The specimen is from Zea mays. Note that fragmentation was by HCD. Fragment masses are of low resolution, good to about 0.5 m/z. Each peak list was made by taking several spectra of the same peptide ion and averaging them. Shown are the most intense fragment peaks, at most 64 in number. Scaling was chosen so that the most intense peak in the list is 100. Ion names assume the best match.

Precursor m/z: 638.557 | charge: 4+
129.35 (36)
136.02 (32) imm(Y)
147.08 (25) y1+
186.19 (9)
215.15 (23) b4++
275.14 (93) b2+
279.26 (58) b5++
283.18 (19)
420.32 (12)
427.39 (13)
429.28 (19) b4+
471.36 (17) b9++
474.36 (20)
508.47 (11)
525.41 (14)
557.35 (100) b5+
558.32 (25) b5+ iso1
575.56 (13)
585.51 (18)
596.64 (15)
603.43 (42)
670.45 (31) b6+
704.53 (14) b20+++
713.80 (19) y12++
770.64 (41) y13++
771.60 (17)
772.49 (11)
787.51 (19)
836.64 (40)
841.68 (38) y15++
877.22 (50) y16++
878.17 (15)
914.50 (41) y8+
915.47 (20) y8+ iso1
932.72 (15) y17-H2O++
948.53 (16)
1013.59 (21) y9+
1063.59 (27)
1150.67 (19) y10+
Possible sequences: {"HHPGQIEAAAIM[Oxidation]EHVLEGSSYMK": 0.98}
Mods: oxidation on M12
Theoretical neutral mass: 2550.1995 Da
Explained intensity: 66%
Backbone bonds with an ion: 14 of 22